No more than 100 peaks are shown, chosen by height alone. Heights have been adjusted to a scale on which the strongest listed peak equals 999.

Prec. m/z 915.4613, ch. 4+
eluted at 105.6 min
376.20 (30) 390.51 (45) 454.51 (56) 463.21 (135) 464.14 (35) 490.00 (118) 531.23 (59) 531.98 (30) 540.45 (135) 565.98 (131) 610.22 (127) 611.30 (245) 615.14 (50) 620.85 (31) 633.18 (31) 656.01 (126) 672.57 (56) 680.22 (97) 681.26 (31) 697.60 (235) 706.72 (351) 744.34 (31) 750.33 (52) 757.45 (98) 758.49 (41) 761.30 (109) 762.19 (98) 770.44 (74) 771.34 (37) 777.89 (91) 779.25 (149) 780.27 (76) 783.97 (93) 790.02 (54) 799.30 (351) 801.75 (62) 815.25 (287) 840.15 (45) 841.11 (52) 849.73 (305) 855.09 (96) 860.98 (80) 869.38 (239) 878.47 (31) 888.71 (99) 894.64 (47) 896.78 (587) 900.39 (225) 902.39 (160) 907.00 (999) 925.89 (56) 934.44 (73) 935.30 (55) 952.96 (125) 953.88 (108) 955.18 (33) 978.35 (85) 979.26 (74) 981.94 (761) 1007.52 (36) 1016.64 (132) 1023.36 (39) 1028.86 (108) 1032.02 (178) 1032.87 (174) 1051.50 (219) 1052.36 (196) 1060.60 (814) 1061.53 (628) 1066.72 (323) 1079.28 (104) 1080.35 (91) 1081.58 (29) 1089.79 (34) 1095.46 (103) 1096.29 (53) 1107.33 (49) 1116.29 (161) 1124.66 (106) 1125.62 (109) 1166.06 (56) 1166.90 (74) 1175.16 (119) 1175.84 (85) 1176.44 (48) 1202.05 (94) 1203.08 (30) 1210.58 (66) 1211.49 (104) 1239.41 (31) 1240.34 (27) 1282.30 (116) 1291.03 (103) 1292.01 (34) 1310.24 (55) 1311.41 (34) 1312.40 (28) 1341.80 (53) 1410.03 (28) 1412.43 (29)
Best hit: (tmt)-TWYVQATC(cam)ATQGTGLYDGLDWLSHELSK(tmt) 99%
Monoisotopic mass: 3657.8179 Da; Matched intensity: 33%; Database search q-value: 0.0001; Protein match: ADP-ribosylation factor 5 (Arf5, P84084); Location: 152-179; Organism: Mus musculus
Annotation:
* 1060.60 = y17++
* 981.94 = y15++
* 896.78 = y13++
* 1051.50 = y17-H2O++ or a7
* 1032.02 = y16++
* 779.25 = b4
* 463.21 = y2
* 952.96 = y14++
* 1175.16 = y19++
* 761.30 = b4-H2O
* 1124.66 = y18++
* 1211.49 = y8-NH3 or a8
* 1079.28 = b7
* 1291.03 = y21++
* 757.45 = y11++
* 680.22 = b3
* 783.97 = y19+++
* 978.35 = b6
* 860.98 = y21+++
* 780.27 = b4 isotope
* 934.44 = b15++
* 464.14 = y2 isotope
* 1239.41 = b8
* 681.26 = b3 isotope
* 376.20 = y1
* 1240.34 = b8 isotope

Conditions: The sample comes from Mus musculus. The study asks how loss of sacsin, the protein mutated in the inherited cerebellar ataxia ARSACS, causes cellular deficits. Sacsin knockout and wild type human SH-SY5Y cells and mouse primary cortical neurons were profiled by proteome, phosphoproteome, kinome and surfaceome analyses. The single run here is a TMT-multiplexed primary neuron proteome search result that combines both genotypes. Proteolysis was carried out with trypsin. These are CID spectra. Fragments were measured at unit resolution, so match them within 0.5 m/z.